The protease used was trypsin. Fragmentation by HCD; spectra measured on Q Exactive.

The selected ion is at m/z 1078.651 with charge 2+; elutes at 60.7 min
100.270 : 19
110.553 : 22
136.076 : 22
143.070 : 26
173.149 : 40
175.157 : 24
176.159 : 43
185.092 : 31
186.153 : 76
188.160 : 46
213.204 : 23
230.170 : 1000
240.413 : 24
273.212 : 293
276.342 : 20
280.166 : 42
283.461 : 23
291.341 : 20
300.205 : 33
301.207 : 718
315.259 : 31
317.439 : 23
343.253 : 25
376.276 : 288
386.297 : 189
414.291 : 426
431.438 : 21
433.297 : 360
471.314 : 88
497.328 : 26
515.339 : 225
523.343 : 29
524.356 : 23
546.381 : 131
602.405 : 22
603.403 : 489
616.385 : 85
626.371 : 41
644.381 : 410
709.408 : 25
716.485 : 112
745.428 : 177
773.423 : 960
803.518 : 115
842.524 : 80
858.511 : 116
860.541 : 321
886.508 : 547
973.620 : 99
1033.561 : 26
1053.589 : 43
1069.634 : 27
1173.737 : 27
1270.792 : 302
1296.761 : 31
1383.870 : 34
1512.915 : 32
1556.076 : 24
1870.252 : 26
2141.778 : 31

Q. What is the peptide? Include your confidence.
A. (tmt)-AITQ(deam)ELPSLLGSIGLGK(tmt)
Confidence in the match: secure
Could also be: none found

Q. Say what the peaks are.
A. y1+ = 376.276; y2+ = 433.297; y3+ = 546.381; y4+ = 603.403; y5+ = 716.485; y6+ = 803.518; y7+ = 860.541; y8+ = 973.620; y10+ = 1173.737; y11+ = 1270.792; y12+ = 1383.870; y13+ = 1512.915; b1+ = 301.207; b2+ = 414.291; b3+ = 515.339; b4+ = 644.381; b5+ = 773.423; b6+ = 886.508; b10+ = 1296.761; y7-H2O+ = 842.524; b3-H2O+ = 497.328; b4-H2O+ = 626.371; a1+ = 273.212; a2+ = 386.297; a4+ = 616.385; a5+ = 745.428; a6+ = 858.511; int(PS) = 185.092; whole tag = 230.170